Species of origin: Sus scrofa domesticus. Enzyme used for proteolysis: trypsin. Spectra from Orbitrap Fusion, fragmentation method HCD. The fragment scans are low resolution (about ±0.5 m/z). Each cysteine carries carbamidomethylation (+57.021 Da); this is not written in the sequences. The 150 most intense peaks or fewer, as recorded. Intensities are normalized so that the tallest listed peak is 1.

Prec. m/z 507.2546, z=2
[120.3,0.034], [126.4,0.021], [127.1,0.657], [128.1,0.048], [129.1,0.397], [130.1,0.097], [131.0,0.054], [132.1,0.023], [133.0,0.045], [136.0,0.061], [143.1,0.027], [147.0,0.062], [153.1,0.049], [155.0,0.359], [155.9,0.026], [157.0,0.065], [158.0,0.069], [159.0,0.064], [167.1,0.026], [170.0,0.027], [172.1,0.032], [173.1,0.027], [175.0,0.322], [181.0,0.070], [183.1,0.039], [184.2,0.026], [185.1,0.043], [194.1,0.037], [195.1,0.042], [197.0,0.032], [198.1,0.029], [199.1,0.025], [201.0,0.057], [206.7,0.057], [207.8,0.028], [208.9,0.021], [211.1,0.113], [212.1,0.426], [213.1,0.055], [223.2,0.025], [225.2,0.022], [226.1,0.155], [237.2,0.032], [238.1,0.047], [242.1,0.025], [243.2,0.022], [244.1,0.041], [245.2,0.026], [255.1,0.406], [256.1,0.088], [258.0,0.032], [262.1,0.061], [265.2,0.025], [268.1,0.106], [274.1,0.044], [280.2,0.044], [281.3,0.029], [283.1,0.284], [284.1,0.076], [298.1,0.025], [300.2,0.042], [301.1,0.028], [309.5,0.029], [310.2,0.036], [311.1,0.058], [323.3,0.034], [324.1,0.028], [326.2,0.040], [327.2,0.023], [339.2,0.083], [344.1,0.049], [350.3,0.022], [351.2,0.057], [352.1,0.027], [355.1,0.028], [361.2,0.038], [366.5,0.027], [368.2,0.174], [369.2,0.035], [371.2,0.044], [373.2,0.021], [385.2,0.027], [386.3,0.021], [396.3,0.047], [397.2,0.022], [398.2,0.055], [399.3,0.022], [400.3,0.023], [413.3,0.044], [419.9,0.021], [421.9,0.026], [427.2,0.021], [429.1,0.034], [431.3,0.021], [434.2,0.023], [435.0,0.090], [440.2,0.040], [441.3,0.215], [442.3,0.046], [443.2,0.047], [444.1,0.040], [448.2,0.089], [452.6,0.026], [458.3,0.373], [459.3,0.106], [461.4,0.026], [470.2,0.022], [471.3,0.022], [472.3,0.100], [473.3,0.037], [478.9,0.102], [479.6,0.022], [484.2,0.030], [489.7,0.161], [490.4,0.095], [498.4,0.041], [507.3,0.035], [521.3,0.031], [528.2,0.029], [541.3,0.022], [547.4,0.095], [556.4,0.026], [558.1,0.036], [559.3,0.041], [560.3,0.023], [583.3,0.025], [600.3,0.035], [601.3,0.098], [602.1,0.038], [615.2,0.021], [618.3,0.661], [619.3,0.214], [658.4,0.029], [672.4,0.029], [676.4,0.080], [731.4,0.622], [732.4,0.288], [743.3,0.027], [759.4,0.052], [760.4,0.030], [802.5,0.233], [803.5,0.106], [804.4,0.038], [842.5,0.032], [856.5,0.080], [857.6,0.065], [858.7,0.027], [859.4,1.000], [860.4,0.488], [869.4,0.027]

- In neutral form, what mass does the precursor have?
  1012.495 Da, obtained as 2 × (m/z − 1.00728).

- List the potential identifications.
  GPGAICPWR
Conf.: 0.99

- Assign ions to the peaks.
  y1 = 175.0; y2 = 361.2; y3 = 458.3; y4 = 618.3; y5 = 731.4; y6 = 802.5; y7 = 859.4; y8++ = 478.9; b2 = 155.0; b3 = 212.1; b4 = 283.1; b5 = 396.3; y3-NH3 = 441.3; y4-NH3 = 601.3; b3-H2O = 194.1; a2 = 127.1; a5 = 368.2; y3-NH3 13C = 442.3; y3 13C = 459.3; y4-NH3 13C = 602.1; y4 13C = 619.3; y5 13C = 732.4; y6 13C = 803.5; y7 13C = 860.4

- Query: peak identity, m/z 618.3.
  m/z 618.3 is labelled y4, which refers to the last 4 residues (CPWR), charge 1+.

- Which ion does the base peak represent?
  You are looking at y7 at m/z 859.4, which corresponds to the last 7 residues (GAICPWR), charge 1+.

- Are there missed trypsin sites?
  There are none.